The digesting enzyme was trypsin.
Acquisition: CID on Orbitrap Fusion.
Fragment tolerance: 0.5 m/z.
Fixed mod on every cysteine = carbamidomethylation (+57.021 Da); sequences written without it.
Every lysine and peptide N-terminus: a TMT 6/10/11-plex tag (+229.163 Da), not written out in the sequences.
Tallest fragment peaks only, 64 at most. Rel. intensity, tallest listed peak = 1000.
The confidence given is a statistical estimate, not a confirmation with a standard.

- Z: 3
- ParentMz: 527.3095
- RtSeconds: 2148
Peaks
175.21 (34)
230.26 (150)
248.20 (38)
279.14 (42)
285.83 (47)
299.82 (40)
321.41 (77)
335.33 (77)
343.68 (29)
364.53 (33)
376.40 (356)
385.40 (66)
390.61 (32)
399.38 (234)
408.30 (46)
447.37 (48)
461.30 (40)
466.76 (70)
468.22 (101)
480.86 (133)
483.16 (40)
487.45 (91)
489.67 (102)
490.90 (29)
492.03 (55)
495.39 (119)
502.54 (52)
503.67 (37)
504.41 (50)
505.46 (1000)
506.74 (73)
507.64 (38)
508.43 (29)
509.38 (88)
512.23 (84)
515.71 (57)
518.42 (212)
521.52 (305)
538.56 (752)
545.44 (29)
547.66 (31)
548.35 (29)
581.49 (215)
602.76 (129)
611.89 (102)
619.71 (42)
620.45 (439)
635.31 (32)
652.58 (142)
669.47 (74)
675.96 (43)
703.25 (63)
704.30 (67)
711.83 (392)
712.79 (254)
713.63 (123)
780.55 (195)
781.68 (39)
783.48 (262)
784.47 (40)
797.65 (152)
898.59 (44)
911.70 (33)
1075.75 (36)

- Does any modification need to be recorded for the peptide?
  No, nothing to report.

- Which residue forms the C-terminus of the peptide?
  K, lysine.

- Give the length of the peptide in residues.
  Length: 9 residues.

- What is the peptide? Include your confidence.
  RVLAQYDEK
Certainty: 99%

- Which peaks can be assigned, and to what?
  y2	505.46
b7^2	538.56
y3	620.45
y1	376.40
parent-18^3	521.52
y4	783.48
b5^2	399.38
b3-17	581.49
b5-17	780.55
b5	797.65
b4-17	652.58
b6^2	480.86
b8^2	602.76
y2-18	487.45
b4^2	335.33
b4	669.47
y6^2	492.03
b3^2	299.82
y4 iso1	784.47
b5-17 iso1	781.68
b7	1075.75
y5	911.70
y7^2	548.35

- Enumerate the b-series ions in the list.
  b3, b4, b5, b6, b7 and b8.